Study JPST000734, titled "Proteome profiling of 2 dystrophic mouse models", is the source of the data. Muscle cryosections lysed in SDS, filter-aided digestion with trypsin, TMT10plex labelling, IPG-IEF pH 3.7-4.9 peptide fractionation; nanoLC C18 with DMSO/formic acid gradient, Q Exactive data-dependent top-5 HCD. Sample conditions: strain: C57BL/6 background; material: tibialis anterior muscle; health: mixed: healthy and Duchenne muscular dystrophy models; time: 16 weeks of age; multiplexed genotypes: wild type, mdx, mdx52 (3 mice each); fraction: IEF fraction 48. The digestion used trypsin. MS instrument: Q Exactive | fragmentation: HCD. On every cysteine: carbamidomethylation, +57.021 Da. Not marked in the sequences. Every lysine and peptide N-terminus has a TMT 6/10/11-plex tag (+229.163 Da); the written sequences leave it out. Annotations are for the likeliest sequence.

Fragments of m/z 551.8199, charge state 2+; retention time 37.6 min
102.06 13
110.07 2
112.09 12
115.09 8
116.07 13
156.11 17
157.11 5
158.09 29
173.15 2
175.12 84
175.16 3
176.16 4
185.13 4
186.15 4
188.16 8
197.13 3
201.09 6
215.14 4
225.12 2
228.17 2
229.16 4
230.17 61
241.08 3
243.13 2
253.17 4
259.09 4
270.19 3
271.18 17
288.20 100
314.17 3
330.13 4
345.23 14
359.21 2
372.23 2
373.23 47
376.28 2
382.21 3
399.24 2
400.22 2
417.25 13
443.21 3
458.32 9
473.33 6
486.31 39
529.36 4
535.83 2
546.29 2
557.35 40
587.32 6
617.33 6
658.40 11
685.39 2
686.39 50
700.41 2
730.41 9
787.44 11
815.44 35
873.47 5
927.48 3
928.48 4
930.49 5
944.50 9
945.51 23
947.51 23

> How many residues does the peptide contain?
7 residues long.

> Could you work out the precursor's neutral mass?
1101.625 Da, the result of (m/z minus 1.00728) times 2.

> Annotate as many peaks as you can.
mz,ion
288.20,y2
175.12,y1
230.17,whole tag
686.39,b4
373.23,b1
557.35,b3
486.31,b2
815.44,b5
158.09,y1-NH3
271.18,y2-NH3
345.23,a1
417.25,y3
102.06,immonium E
112.09,immonium R-NH3
787.44,a5
658.40,a4
458.32,a2
730.41,y6
617.33,y5
201.09,internal AE
157.11,y1-H2O
529.36,a3
259.09,internal EE
185.13,internal LA
330.13,internal AEE
215.14,internal EL-CO
443.21,internal LAEE
241.08,internal EE-H2O
270.19,y2-H2O
314.17,internal LAE
399.24,y3-H2O
546.29,y4
400.22,y3-NH3
243.13,internal EL
225.12,internal EL-H2O

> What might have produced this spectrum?
1. E(+14.02)LAEELR - strong

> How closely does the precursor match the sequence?
That is an error of +1.8 ppm, since the calculated m/z is 551.8189.

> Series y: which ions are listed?
y1, y2, y3, y4, y5 and y6.